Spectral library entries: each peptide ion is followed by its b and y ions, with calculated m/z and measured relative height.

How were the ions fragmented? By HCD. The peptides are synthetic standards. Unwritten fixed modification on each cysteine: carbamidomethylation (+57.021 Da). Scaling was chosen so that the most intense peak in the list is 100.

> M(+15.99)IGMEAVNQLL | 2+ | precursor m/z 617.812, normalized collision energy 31
132.102 39 y1
245.186 44 y2
261.127 25 b2
318.148 16 b3
449.189 19 b4
578.231 34 b5
649.268 100 b6
748.337 76 b7
862.380 14 b8
990.438 45 b9

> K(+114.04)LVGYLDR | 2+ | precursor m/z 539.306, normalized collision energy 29
175.119 14 y1
290.146 3 y2
312.161 1 y5++
356.229 15 b2
403.230 7 y3
455.298 22 b3
512.319 1 b4
566.293 6 y4
623.315 56 y5
675.382 3 b5
722.383 100 y6
835.467 23 y7
903.493 2 b7

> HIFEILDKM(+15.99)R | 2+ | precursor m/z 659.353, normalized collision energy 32
175.119 9 y1
251.150 100 b2
322.154 2 y2
398.219 8 b3
450.249 20 y3
527.261 12 b4
534.281 5 y8++
565.276 5 y4
590.823 6 y9++
640.345 8 b5
678.360 11 y5
753.429 2 b6
791.444 9 y6
868.456 8 b7
920.487 13 y7
1067.555 89 y8
1180.639 12 y9

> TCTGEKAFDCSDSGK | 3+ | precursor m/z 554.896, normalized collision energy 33
147.113 9 y1
204.134 7 y2
262.086 34 b2
291.166 28 y3
327.132 4 y6++
363.133 1 b3
384.645 2 y7++
406.193 6 y4
458.179 2 y8++
493.225 13 y5
557.745 17 y10++
622.267 6 y11++
650.777 34 y12++
653.256 26 y6
701.301 100 y13++
748.329 3 b7
768.283 26 y7
781.317 19 y14++
915.351 27 y8
986.388 30 y9
1010.425 4 b9
1114.483 5 y10

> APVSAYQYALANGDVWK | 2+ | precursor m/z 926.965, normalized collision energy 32
147.113 22 y1
169.097 100 b2
268.166 30 b3
333.192 67 y2
355.198 53 b4
426.235 26 b5
432.261 18 y3
547.287 9 y4
589.298 11 b6
604.309 26 y5
717.357 11 b7
718.352 46 y6
789.389 57 y7
902.473 38 y8
951.457 6 b9
973.510 40 y9
1136.573 42 y10
1264.632 9 y11
1427.695 10 y12
1498.733 5 y13
1585.765 7 y14

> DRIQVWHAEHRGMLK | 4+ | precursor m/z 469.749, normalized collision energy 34
147.113 100 y1
202.125 3 y5+++
257.143 14 b4++
260.197 12 y2
272.135 13 b2
306.677 1 b5++
360.191 28 y9+++
371.213 41 y6++
385.219 17 b3
391.237 1 y3
399.716 7 b6++
422.217 8 y10+++
435.734 7 y7++
448.259 8 y4
455.240 8 y11+++
468.246 23 b7++
471.253 61 y8++
476.913 7 b11+++
495.920 19 b12+++
503.764 9 b8++
513.278 54 b4
539.600 42 b13+++
539.782 99 y9++
568.286 37 b9++
577.295 24 b14+++
604.360 2 y5
612.346 63 b5
632.822 17 y10++
741.419 9 y6
798.426 27 b6
808.897 10 b13++
870.461 9 y7
941.499 13 y8

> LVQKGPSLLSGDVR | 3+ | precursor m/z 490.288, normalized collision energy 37
175.119 28 y1
195.111 1 y3++
213.160 11 b2
274.187 75 y2
341.218 5 b3
389.214 5 y3
446.236 28 y4
469.313 1 b4
526.335 3 b5
533.268 100 y5
564.822 6 y11++
646.352 38 y6
710.420 8 b7
759.436 6 y7
823.504 5 b8
846.468 6 y8
943.521 10 y9
1000.542 25 y10
1128.637 3 y11

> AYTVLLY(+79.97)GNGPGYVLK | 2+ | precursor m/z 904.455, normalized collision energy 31
147.113 19 y1
235.108 32 b2
260.197 15 y2
336.155 56 b3
359.265 16 y3
435.224 15 b4
548.308 19 b5
630.805 11 y11++
676.403 32 y6
687.347 11 y12++
733.424 38 y7
847.467 11 y8
904.489 95 y9
1147.518 100 y10
1260.602 74 y11
1373.687 68 y12
1472.755 6 y13

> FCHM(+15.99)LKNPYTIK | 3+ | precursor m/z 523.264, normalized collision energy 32
147.113 100 y1
260.197 28 y2
308.106 26 b2
311.184 26 y5++
361.245 26 y3
432.253 11 y7++
445.165 14 b3
474.215 12 b7++
524.308 23 y4
562.313 28 y9++
592.201 9 b4
621.361 93 y5
630.842 80 y10++
705.285 30 b5
710.857 40 y11++
735.404 34 y6
947.423 8 b7
976.583 11 y8

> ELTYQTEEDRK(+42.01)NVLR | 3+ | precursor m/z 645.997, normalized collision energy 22
175.119 1 y1
243.134 13 b2
344.182 3 b3
414.264 1 y6++
471.778 4 y7++
536.299 9 y8++
600.820 20 y9++
651.344 90 y10++
715.373 88 y11++
718.339 4 b11++
796.905 60 y12++
847.429 100 y13++

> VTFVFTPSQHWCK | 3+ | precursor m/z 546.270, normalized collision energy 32
147.113 8 y1
201.123 37 b2
307.143 12 y2
315.644 1 y4++
348.192 21 b3
423.190 3 y6++
447.260 2 b4
471.716 100 y7++
493.223 14 y3
522.240 28 y8++
595.774 16 y9++
630.282 14 y4
645.308 7 y10++
718.843 4 y11++
758.340 4 y5
769.366 1 y12++
845.372 11 y6
942.425 78 y7
1043.473 20 y8
1190.541 19 y9
1289.609 3 y10

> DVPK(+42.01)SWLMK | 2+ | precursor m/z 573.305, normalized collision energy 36
147.113 36 y1
215.103 13 b2
278.153 31 y2
391.237 10 y3
466.257 100 y7++
500.252 8 b8++
577.317 9 y4
664.349 32 y5
834.454 28 y6
931.507 63 y7

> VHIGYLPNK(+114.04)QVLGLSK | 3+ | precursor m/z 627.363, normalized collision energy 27
147.113 13 y1
234.145 26 y2
237.135 77 b2
347.229 3 y3
350.219 27 b3
404.250 30 y4
407.240 5 b4
493.803 16 y8++
517.334 32 y5
568.814 12 b9++
570.303 27 b5
599.351 100 y10++
616.403 33 y6
632.844 6 b10++
655.893 17 y11++
682.378 7 b11++
683.388 75 b6
737.425 6 y12++
738.920 6 b12++
744.461 37 y7
765.936 19 y13++
822.478 48 y14++
823.972 6 b14++
891.007 6 y15++
894.483 10 b8
986.599 12 y8
1100.642 8 y9
1197.695 33 y10